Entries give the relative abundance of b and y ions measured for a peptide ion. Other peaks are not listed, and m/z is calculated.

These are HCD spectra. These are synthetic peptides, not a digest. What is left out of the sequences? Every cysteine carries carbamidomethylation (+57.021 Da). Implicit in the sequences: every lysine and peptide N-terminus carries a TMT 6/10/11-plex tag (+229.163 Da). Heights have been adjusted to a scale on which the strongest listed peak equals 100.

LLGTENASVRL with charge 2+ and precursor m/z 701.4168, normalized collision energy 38
- "343.254","100" [b1]
- "946.495","61" [y9]
- "1059.579","58" [y10]
- "456.338","43" [b2]
- "743.450","35" [b5]
- "635.869","33" [b10(2+)]
- "659.383","28" [y6]
- "857.493","28" [b6]
- "1015.562","24" [b8]
- "928.530","21" [b7]
- "614.407","20" [b4]
- "513.360","19" [b3]
- "288.203","8" [y2]
- "474.303","7" [y4]
- "545.341","7" [y5]
- "788.426","7" [y7]
- "889.474","7" [y8]
- "1114.631","7" [b9]
- "387.271","6" [y3]
- "132.102","3" [y1]

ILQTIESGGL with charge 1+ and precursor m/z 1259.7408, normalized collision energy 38
- "343.254","100" [b1]
- "584.397","69" [b3]
- "456.338","64" [b2]
- "685.445","47" [b4]
- "927.571","13" [b6]
- "798.529","12" [b5]
- "1014.603","3" [b7]
- "189.123","2" [y2]
- "333.177","2" [y4]
- "246.145","1" [y3]
- "1071.625","1" [b8]
- "1128.646","1" [b9]

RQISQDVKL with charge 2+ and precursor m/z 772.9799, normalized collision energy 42
- "957.531","100" [b6]
- "588.428","62" [y3]
- "386.271","41" [b1]
- "489.360","30" [y2]
- "918.546","19" [y6]
- "707.433","15" [b8(2+)]
- "479.269","14" [b6(2+)]
- "842.505","11" [b5]
- "1056.600","10" [b7]
- "514.330","9" [b2]
- "703.455","8" [y4]
- "714.446","7" [b4]
- "1159.688","7" [y8]
- "1031.630","6" [y7]
- "831.514","5" [y5]
- "627.414","4" [b3]

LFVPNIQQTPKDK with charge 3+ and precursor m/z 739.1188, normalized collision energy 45
- "490.323","100" [b2]
- "343.254","72" [b1]
- "589.391","72" [b3]
- "376.276","37" [y1]
- "800.487","29" [b5]
- "945.613","24" [y4]
- "473.310","10" [y4(2+)]
- "1046.661","6" [y5]
- "913.571","4" [b6]
- "523.834","3" [y5(2+)]
- "813.983","3" [y10(2+)]
- "848.561","3" [y3]
- "1041.629","2" [b7]
- "1174.720","2" [y6]
- "651.893","1" [y7(2+)]
- "686.444","1" [b4]
- "1302.778","1" [y7]

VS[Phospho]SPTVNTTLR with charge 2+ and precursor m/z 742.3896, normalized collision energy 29
- "988.542","100" [y9]
- "901.510","81" [y8]
- "329.239","75" [b1]
- "175.119","66" [y1]
- "496.237","26" [b2]
- "703.410","17" [y6]
- "604.341","14" [y5]
- "583.269","13" [b3]
- "389.251","10" [y3]
- "994.481","10" [b7]
- "288.203","7" [y2]
- "1155.541","7" [y10]
- "490.298","6" [y4]

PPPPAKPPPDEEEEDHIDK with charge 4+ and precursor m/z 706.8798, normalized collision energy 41
- "523.842","100" [b6(2+)]
- "491.303","88" [y2]
- "376.276","71" [y1]
- "604.387","62" [y3]
- "741.446","23" [y4]
- "371.226","19" [y4(2+)]
- "841.391","16" [y12(2+)]
- "327.223","13" [b1]
- "856.473","12" [y5]
- "726.934","11" [b10(2+)]
- "572.368","9" [b7(2+)]
- "689.418","9" [b5]
- "889.918","8" [y13(2+)]
- "1042.533","8" [b15(2+)]
- "1046.676","8" [b6]
- "985.515","6" [y6]
- "424.276","5" [b2]
- "792.865","5" [y11(2+)]
- "855.977","5" [b12(2+)]
- "920.498","5" [b13(2+)]
- "428.740","3" [y5(2+)]
- "557.783","3" [y7(2+)]
- "686.825","3" [y9(2+)]
- "791.456","3" [b11(2+)]
- "561.263","2" [y12(3+)]
- "741.044","2" [b16(3+)]
- "801.081","2" [y17(3+)]
- "1114.558","2" [y7]

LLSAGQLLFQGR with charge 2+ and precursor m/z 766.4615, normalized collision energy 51
- "343.254","100" [b1]
- "543.370","50" [b3]
- "456.338","49" [b2]
- "175.119","48" [y1]
- "799.488","48" [b6]
- "671.429","44" [b5]
- "614.407","32" [b4]
- "232.140","20" [y2]
- "507.267","12" [y4]
- "360.199","11" [y3]
- "620.352","6" [y5]
- "912.572","5" [b7]
- "733.436","4" [y6]
- "1076.585","3" [y10]
- "918.516","2" [y8]
- "989.553","2" [y9]
- "1189.669","2" [y11]
- "861.494","1" [y7]